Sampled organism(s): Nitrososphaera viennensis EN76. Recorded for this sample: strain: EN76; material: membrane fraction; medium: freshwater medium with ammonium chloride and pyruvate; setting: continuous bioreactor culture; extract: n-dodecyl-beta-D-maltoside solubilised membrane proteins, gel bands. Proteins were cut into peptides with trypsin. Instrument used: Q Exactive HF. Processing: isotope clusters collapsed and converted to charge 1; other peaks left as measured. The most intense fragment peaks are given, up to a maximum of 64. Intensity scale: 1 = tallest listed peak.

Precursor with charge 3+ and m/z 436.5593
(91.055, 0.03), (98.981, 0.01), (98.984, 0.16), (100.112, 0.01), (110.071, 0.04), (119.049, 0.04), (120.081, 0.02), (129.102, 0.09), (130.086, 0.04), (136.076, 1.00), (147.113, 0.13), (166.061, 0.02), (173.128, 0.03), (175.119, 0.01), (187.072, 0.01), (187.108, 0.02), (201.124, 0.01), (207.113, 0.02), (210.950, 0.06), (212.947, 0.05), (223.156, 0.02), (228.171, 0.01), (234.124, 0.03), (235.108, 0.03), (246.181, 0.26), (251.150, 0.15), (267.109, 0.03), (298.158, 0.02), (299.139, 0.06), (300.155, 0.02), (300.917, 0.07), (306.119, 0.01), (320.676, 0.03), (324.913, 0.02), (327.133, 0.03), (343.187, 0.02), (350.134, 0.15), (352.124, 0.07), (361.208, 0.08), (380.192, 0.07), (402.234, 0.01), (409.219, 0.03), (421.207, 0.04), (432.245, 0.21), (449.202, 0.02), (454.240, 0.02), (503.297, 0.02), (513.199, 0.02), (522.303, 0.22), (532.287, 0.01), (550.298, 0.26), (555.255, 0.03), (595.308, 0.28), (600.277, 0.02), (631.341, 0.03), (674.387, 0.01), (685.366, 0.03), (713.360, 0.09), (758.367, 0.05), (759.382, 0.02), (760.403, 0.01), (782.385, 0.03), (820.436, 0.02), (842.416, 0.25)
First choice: LHEGIYYADVK (prob. 99%)
Modified residues: none
Molecular formula: C61H90N14O18
Calculated mass: 1306.6558 Da
Precursor error: +0.2 ppm
Cleavages seen: 8 of 10
Organism: Nitrososphaera viennensis
Measured neutral mass: 1306.656 Da
Marked peaks:
(91.055, 0.03) none, (98.981, 0.01) none, (98.984, 0.16) none, (100.112, 0.01) none, (110.071, 0.04) imm(H), (119.049, 0.04) none, (120.081, 0.02) none, (129.102, 0.09) y1-H2O, (130.086, 0.04) y1-NH3, (136.076, 1.00) imm(Y), (147.113, 0.13) y1, (166.061, 0.02) none, (173.128, 0.03) none, (175.119, 0.01) none, (187.072, 0.01) internal EG, (187.108, 0.02) none, (201.124, 0.01) none, (207.113, 0.02) internal YA-CO, (210.950, 0.06) none, (212.947, 0.05) none, (223.156, 0.02) a2, (228.171, 0.01) y2-H2O, (234.124, 0.03) none, (235.108, 0.03) internal YA, (246.181, 0.26) y2, (251.150, 0.15) b2, (267.109, 0.03) internal HE, (298.158, 0.02) y5²⁺, (299.139, 0.06) internal YY-CO, (300.155, 0.02) internal EGI, (300.917, 0.07) none, (306.119, 0.01) none, (320.676, 0.03) none, (324.913, 0.02) none, (327.133, 0.03) internal YY, (343.187, 0.02) none, (350.134, 0.15) internal YAD, (352.124, 0.07) none, (361.208, 0.08) y3, (380.192, 0.07) b3, (402.234, 0.01) none, (409.219, 0.03) none, (421.207, 0.04) none, (432.245, 0.21) y4, (449.202, 0.02) internal YADV, (454.240, 0.02) none, (503.297, 0.02) none, (513.199, 0.02) internal YYAD, (522.303, 0.22) a5, (532.287, 0.01) b5-H2O, (550.298, 0.26) b5, (555.255, 0.03) none, (595.308, 0.28) y5, (600.277, 0.02) none, (631.341, 0.03) none, (674.387, 0.01) none, (685.366, 0.03) a6, (713.360, 0.09) b6, (758.367, 0.05) y6, (759.382, 0.02) none, (760.403, 0.01) none, (782.385, 0.03) none, (820.436, 0.02) none, (842.416, 0.25) none